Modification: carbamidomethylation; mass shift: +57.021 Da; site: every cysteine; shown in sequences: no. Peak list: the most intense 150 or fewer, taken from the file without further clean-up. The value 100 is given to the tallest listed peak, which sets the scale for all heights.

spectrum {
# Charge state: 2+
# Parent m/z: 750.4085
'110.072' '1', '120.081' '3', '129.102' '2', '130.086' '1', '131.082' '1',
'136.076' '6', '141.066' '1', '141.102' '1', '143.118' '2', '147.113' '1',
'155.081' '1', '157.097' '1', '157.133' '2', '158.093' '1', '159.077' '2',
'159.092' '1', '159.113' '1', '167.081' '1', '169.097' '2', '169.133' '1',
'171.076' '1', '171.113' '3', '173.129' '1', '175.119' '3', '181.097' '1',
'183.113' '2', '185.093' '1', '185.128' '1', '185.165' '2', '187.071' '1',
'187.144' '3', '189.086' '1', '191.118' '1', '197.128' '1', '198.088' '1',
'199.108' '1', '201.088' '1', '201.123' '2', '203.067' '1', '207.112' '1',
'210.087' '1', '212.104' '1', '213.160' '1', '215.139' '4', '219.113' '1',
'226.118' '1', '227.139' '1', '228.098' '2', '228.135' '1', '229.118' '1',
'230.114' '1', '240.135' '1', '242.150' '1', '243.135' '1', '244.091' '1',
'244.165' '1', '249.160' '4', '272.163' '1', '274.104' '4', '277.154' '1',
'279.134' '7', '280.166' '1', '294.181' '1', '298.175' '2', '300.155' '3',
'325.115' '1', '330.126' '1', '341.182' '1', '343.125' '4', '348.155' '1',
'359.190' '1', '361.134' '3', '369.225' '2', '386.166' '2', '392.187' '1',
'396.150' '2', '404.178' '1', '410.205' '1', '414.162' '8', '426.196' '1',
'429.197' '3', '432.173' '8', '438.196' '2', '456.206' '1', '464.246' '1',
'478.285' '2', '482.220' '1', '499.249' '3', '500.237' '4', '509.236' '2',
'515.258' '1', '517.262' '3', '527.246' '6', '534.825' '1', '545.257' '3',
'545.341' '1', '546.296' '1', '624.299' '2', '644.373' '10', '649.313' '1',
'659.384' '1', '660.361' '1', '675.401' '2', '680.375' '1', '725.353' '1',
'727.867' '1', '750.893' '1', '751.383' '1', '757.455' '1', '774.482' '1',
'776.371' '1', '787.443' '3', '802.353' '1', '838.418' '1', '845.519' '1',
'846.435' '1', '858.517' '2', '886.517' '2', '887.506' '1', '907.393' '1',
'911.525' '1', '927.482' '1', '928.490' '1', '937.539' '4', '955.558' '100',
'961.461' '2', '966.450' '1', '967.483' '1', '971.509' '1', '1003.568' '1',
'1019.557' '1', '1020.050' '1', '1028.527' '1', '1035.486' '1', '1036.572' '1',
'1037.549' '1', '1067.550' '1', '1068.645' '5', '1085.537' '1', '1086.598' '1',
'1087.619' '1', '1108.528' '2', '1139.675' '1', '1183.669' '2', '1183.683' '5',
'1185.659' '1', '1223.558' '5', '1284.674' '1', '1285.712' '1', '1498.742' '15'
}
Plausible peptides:
1) GTSDAIPTLPSVVSR (almost certain)
Chemical formula: C64H110N18O23; Calculated monoisotopic mass: 1498.7991 Da; Mass error: +2.2 ppm; Intensity explained: 59%; From protein: Actin-like ATPase domain-containing protein (SMACR_05288, A0A8S8ZKZ6); Protein positions: 472-486; Species: Sordaria macrospora; Observed mass: 1498.802 Da
Matched peaks: 131.082 is a2+, 141.066 is b2-H2O+, 157.097 is int PS-CO, 157.133 is int AI-CO, 158.093 is y1-NH3+, 159.077 is b2+, 167.081 is int PS-H2O, 171.076 is int TS-H2O, 171.113 is int PT-CO, 175.119 is y1+, 181.097 is int PT-H2O, 185.093 is int PS, 185.128 is int AI, 187.071 is int DA, 187.144 is int TL-CO, 189.086 is int TS, 197.128 is int TL-H2O, 199.108 is int PT, 203.067 is int SD, 215.139 is int TL, 228.098 is b3-H2O+, 274.104 is int SDA, 280.166 is int LPS-H2O, 298.175 is int LPS, 300.155 is int DAI, 343.125 is b4-H2O+, 361.134 is b4+, 404.178 is a5+, 414.162 is b5-H2O+, 432.173 is b5+, 478.285 is y9++, 517.262 is a6+, 527.246 is b6-H2O+, 534.825 is y10++, 545.257 is b6+, 624.299 is b7-H2O+, 644.373 is y6+, 725.353 is b8-H2O+, 757.455 is y7+, 858.517 is y8+, 937.539 is y9-H2O+, 955.558 is y9+, 1068.645 is y10+, 1139.675 is y11+

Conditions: The material is from Sordaria macrospora. Sample details: material: mycelium; medium: biomalt maize medium (BMM), liquid; time: 3 days growth; extract: anti-TagRFP-T pulldown, in-gel tryptic digest. Enzymatic digestion was performed using trypsin. Spectra were acquired on Q Exactive HF. Processing: isotope clusters collapsed and converted to charge 1; other peaks left as measured.